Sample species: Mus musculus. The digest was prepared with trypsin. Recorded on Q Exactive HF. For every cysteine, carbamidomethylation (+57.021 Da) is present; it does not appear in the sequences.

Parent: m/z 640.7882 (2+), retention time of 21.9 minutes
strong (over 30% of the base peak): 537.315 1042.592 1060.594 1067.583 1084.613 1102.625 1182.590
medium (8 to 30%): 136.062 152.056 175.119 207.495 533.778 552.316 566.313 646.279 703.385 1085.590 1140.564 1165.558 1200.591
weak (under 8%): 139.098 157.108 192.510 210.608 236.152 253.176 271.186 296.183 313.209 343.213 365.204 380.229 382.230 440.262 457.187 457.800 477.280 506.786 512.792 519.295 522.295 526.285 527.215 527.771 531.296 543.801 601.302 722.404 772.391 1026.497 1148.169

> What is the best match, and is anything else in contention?
RRS[Phospho]PS[Phospho]PPPAR
Estimated probability: 99%
Other candidates: none

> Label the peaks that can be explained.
[(175.119, "y1"), (343.213, "y3"), (440.262, "y4"), (537.315, "y5"), (313.209, "b2"), (157.108, "y1-H2O"), (703.385, "y7-H3PO4"), (1026.497, "y9-H3PO4"), (296.183, "b2-NH3"), (382.230, "b3-H3PO4"), (646.279, "b5-H3PO4")]

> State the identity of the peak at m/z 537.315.
The peak at m/z 537.315 is y5: the last 5 residues (PPPAR), charge 1+.

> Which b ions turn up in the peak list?
b2.